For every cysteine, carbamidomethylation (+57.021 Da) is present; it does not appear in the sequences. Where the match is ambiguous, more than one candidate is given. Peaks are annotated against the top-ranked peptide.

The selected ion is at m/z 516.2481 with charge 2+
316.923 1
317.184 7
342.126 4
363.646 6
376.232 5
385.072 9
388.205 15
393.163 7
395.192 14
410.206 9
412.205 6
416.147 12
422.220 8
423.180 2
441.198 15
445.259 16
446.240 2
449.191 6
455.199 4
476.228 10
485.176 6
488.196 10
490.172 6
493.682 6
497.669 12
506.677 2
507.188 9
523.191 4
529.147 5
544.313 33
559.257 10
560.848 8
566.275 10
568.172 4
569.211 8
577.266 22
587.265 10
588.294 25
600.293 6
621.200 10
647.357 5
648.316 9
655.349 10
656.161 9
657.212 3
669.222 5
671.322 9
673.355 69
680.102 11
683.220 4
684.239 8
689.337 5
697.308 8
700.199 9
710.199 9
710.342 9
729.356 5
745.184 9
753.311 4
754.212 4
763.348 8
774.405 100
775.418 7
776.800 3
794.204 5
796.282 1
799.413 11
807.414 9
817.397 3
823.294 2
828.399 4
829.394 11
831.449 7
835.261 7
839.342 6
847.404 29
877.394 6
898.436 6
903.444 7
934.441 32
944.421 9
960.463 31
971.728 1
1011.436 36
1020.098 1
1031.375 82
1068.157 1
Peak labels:
544.313  y5
673.355  y6 +E
774.405  y7 +T
903.444  y8 +E
960.463  y9 +G
488.196  b5
587.265  b6 +V
655.349  y6-H2O
697.308  b7-H2O
Best hit: AGETEVQAAR
Chance of being right: 90%
Intensity explained: 28%
Backbone bonds with an ion: 6 of 9
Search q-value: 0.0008
Source protein: PCI domain-containing protein (PDIGIT_LOCUS4688, A0A9W4U8H1)
Residues the ladder does not order: Q7-R10

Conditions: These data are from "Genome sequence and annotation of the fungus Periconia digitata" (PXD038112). The sample analysed here came from Periconia digitata. Sample conditions: strain: Y3 (CNCM I-4278); material: mycelium. enzyme=trypsin. Measurements were performed with timsTOF Pro as the instrument.